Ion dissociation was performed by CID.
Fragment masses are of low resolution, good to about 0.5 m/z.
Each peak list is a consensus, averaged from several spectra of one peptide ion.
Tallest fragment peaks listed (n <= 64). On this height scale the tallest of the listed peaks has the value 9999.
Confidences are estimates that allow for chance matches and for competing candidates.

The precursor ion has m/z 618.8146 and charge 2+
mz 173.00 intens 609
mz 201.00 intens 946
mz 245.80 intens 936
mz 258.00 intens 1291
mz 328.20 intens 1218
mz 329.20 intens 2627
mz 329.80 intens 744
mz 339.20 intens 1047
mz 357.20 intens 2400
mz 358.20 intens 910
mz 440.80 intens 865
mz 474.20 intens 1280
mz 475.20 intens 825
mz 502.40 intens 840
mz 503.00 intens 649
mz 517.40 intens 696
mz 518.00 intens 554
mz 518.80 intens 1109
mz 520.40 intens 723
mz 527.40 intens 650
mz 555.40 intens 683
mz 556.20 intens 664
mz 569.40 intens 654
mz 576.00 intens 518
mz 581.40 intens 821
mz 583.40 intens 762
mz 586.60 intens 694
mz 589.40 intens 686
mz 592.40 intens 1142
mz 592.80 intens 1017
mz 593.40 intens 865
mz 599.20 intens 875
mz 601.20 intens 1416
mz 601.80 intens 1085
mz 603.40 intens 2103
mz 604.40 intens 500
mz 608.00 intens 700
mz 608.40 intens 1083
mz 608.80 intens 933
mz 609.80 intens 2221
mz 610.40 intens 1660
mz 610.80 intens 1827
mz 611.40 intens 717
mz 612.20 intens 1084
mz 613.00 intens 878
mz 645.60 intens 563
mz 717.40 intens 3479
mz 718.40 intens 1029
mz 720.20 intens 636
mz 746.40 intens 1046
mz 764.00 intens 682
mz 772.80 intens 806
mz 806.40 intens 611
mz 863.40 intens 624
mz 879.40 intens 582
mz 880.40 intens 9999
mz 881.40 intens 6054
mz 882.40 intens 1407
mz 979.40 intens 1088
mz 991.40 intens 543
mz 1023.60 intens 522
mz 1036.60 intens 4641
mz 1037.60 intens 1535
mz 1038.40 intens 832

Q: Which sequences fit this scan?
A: SLGVYNEDLAR (confident)

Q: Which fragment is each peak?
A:
y7: 880.40
y7 iso1: 881.40
y9: 1036.60
y6: 717.40
a4: 329.20
b4: 357.20
precursor-18^2+: 609.80
y5: 603.40
y9 iso1: 1037.60
b3: 258.00
y4: 474.20
y9^2+: 518.80
y8: 979.40
b4-18: 339.20
b7-17: 746.40
y6 iso1: 718.40
b2: 201.00
y7^2+: 440.80
b5-18: 502.40
b5: 520.40
y7-17: 863.40
a2: 173.00
b9: 991.40
y5 iso1: 604.40